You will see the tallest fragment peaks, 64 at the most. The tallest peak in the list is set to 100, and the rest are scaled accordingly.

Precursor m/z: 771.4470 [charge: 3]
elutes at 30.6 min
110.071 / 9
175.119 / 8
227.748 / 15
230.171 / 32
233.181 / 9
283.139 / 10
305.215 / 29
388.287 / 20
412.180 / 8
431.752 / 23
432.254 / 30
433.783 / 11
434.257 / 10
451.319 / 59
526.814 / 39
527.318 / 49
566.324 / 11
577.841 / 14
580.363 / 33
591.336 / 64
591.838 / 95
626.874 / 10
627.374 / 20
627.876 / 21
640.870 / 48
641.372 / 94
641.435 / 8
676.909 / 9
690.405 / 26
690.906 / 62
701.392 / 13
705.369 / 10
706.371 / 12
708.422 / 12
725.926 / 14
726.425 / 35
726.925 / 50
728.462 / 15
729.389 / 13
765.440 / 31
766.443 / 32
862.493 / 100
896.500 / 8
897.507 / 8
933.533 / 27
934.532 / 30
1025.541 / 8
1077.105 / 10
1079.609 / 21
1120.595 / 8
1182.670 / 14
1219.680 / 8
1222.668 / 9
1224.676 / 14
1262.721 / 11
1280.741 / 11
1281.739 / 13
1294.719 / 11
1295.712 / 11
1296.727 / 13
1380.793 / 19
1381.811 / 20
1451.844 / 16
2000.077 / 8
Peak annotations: y_1 = 451.319, y_2 = 580.363, y_3 = 708.422, y_4 = 765.440, y_5 = 862.493, y_5²⁺ = 431.752, y_6 = 933.533, b_1 = 434.257, b_2²⁺ = 433.783, b_4²⁺ = 526.814, b_5²⁺ = 591.336, b_6 = 1280.741, b_6²⁺ = 640.870, b_7²⁺ = 690.405, b_8²⁺ = 725.926, b_6-H2O = 1262.721, internal PGQ = 283.139, internal PGQE = 412.180, cleaved tag = 305.215, b_4²⁺+i = 527.318, y_6+i = 934.532, b_6+i = 1281.739
Best hit: [+304.2071]-EK[+304.2071]ADEVVAPGQEK[+304.2071]
P(correct): 99%
Theoretical neutral mass: 2311.3205 Da
Precursor mass error: -0.6 ppm
Share of listed intensity explained: 44%
Taxon: Homo sapiens
Residues the ladder does not order: A3-D4

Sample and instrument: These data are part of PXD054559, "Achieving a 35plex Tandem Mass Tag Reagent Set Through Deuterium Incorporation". The sample was taken from Homo sapiens. Sample conditions: material: cells. The enzyme used for digestion was trypsin. Fragmentation = HCD.